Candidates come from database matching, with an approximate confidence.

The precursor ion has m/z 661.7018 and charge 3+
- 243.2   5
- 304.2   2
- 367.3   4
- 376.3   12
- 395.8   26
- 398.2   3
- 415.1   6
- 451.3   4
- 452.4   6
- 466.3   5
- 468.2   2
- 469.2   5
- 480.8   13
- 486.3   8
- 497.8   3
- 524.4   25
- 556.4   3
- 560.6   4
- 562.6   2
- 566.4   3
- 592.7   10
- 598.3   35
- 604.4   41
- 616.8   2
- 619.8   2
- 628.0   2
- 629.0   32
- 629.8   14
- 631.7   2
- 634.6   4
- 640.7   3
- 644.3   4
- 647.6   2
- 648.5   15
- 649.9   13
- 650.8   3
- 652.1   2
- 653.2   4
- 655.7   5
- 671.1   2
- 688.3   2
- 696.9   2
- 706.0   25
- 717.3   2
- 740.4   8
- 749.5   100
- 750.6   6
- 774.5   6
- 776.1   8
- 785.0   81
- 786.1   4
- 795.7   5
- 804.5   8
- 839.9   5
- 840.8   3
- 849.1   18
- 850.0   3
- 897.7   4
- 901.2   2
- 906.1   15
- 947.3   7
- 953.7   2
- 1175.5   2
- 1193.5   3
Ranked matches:
1) TANQASDTFSGIGK[TMT6plex]K[TMT6plex] (prob. 0.99)
Elemental formula: C80[13C]8H145N21[15N]2O28; Theoretical neutral mass: 1982.0838 Da; Intensity explained: 65%; Bond coverage: 13 of 14; Species: Homo sapiens; Precursor neutral mass: 1982.084 Da
Peak identities:
367.3 y2^2
376.3 y1
398.2 b4-NH3
415.1 b4
452.4 y4^2
468.2 b5-H2O
480.8 y5^2
486.3 b5
524.4 y6^2
598.3 y7^2
604.4 y13^3
648.5 y8^2
688.3 b7
706.0 y9^2
749.5 y10^2
776.1 y11-H2O^2
785.0 y11^2
804.5 b14^2
849.1 y12^2
906.1 y13^2
1193.5 b12

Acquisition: Biological source: Homo sapiens. Experimental condition: fraction: 5. Cleaved with trypsin. Instrument: Orbitrap Fusion Lumos; fragmentation: CID. The fragment scans are low resolution (about ±0.5 m/z).